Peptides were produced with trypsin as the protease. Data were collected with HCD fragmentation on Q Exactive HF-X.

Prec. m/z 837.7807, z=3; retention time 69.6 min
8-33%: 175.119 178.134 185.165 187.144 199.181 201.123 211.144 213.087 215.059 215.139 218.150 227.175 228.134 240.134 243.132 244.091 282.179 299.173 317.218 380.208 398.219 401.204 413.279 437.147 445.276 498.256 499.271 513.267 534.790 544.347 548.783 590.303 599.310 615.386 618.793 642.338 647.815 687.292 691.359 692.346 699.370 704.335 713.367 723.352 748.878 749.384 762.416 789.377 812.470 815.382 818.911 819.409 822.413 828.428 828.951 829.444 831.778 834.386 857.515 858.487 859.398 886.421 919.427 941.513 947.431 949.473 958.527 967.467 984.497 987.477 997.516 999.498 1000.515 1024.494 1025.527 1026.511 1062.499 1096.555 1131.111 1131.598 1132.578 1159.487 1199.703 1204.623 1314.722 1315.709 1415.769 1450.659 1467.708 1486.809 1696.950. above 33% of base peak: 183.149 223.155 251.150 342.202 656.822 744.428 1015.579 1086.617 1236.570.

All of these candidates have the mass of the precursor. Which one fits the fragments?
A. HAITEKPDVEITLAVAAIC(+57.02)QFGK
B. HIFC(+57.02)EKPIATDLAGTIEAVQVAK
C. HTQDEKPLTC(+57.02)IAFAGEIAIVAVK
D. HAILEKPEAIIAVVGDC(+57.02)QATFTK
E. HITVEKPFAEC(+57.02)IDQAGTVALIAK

Option B, HIFC(+57.02)EKPIATDLAGTIEAVQVAK. A count of matched b and y ions gives 1 for A, 28 for B, 3 for C, 1 for D and 8 for E.

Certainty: 0.99
Labelled peaks:
- 183.149: internal PI-28
- 187.144: internal TI-28
- 201.123: y2-17
- 211.144: internal PI
- 215.139: internal TI
- 218.150: y2
- 223.155: a2
- 228.134: internal VQ
- 243.132: internal IE
- 251.150: b2
- 282.179: internal PIA
- 299.173: internal AVQ
- 317.218: y3
- 380.208: b3-18
- 398.219: b3
- 401.204: internal IATD
- 437.147: internal FC(+57.02)E
- 445.276: y4
- 498.256: internal PIATD
- 513.267: b8^2
- 544.347: y5
- 548.783: b9^2
- 590.303: b10-18^2
- 599.310: b10^2
- 615.386: y6
- 647.815: b11-18^2
- 656.822: b11^2
- 687.292: b5
- 713.367: b12^2
- 744.428: y7
- 748.878: b13^2
- 749.384: b13^2 iso1
- 815.382: b6
- 818.911: b15-18^2
- 819.409: b15-17^2
- 831.778: precursor-18^3
- 857.515: y8
- 984.497: b18^2
- 1015.579: y10
- 1025.527: b8
- 1086.617: y11
- 1096.555: b9
- 1131.111: y21^2
- 1199.703: y12
- 1314.722: y13
- 1415.769: y14
- 1486.809: y15
- 1696.950: y17